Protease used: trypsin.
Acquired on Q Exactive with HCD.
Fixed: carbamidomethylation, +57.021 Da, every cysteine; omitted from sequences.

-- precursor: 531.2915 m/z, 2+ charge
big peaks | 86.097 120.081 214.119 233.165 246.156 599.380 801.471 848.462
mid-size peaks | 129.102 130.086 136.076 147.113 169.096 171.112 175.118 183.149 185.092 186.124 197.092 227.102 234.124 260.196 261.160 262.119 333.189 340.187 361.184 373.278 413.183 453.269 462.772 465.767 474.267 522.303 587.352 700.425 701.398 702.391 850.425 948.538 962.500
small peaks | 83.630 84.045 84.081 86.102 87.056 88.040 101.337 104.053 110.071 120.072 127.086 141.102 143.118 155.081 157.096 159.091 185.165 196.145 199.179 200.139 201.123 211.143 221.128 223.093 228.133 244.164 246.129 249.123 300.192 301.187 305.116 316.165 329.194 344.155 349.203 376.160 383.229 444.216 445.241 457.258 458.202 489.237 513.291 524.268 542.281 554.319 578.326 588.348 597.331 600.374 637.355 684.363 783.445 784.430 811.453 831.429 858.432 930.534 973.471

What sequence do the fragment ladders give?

The neutral mass of the precursor (m/z 531.2915, 2+) is 1060.568 Da.

Starting from water plus a proton (19.018), the y series reads from the C-terminus:
y1 175.118: +156.100 = R
y2 246.156: +71.038 = A
y4 474.267: +228.111 = a gap that may be D + L/I, or E + V, or M + P (this step gives no order)
y5 587.352: +113.085 = L/I
y7 848.462: +261.110 = a gap that may be F + N (this step gives no order)
y8 962.500: +114.038 = N
From the final y ion to the full peptide (MH+): 99.08 = V

b series, read from the N-terminus, starting from a proton (1.007):
b2 214.119: +213.112 = a gap that may be G + R, or N + V (this step gives no order)
b3 361.184: +147.065 = F
b? 701.398: +340.214 = a gap of unknown composition
MH+ - H2O - last b ion: 342.17 = a gap that may be R + W (this step gives no order)

Between the cleavages of b 361.184 and y 587.352, by the precursor mass: 114.05 = N
Between the cleavages of b 701.398 and y 474.267, by the precursor mass: 113.08 = L/I
Between the cleavages of b 701.398 and y 246.156, by the precursor mass: 115.03 = D

The match is the peptide VNFNILDAR. Its calculated mass is 1060.567 Da. Note that the steps do not separate L from I.

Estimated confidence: high, 99%
Peak labels: {"Imm-L/I": 86.097, "Imm-F": 120.081, "b2": 214.119, "y2": 246.156, "y7": 848.462, "b6": 701.398, "y4": 474.267, "b3": 361.184, "y5": 587.352, "int NF": 262.119, "b2-NH3": 197.092, "int NF-CO": 234.124, "a2": 186.124, "a3": 333.189, "y8": 962.500, "y1": 175.118, "int NI": 228.133, "int NI-CO": 200.139, "Imm-N": 87.056, "Imm-D": 88.040, "b4-NH3": 458.202, "y7-NH3": 831.429, "int NFN": 376.160}